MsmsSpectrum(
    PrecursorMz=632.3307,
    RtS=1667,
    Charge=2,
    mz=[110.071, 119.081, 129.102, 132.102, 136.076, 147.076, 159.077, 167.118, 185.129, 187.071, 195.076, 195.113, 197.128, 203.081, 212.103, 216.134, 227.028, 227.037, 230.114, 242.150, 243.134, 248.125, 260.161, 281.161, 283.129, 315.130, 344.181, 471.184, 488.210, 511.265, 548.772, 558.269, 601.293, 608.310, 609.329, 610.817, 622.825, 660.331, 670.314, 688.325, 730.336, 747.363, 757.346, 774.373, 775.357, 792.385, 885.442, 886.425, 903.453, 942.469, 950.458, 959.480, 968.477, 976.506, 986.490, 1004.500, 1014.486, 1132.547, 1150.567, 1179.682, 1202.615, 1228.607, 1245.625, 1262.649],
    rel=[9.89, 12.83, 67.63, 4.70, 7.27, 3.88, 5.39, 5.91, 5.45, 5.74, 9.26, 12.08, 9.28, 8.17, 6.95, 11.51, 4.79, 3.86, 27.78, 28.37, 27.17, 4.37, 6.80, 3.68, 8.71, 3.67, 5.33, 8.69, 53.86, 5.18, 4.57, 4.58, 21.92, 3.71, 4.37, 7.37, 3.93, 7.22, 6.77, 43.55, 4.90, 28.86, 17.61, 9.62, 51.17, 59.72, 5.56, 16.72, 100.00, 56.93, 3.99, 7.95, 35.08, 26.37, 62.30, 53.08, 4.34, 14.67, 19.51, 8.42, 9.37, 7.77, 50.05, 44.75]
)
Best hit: RESDLSSKTQL
Conf.: 99%
Modified residues: none
Chemical formula: C51H90N16O21
Monoisotopic mass: 1262.6466 Da
Mass error: +0.2 ppm
Explained intensity: 53%
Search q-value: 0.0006
Source protein: Kinectin (KTN1, Q86UP2)
Residues: 952-962
Protein's organism: Homo sapiens
Precursor neutral mass: 1262.647 Da
Order taken from the database: R1-D4
Peak annotations:
y1: 132.102
int(TQ-H2O): 212.103
int(SK): 216.134
int(TQ): 230.114
y2-H2O: 242.150
y2-NH3: 243.134
y2: 260.161
y3-NH3: 344.181
b4-NH3: 471.184
b4: 488.210
b10-NH3(2+): 558.269
b5: 601.293
a6: 660.331
b6-H2O: 670.314
b6: 688.325
a7: 747.363
b7-H2O: 757.346
b7: 775.357
b8-H2O: 885.442
b8-NH3: 886.425
b8: 903.453
a9: 976.506
b9-H2O: 986.490
b9: 1004.500

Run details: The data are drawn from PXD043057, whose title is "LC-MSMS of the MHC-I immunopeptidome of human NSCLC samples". Species sampled: Homo sapiens. Undigested sample; no protease applied. Source instrument: orbitrap.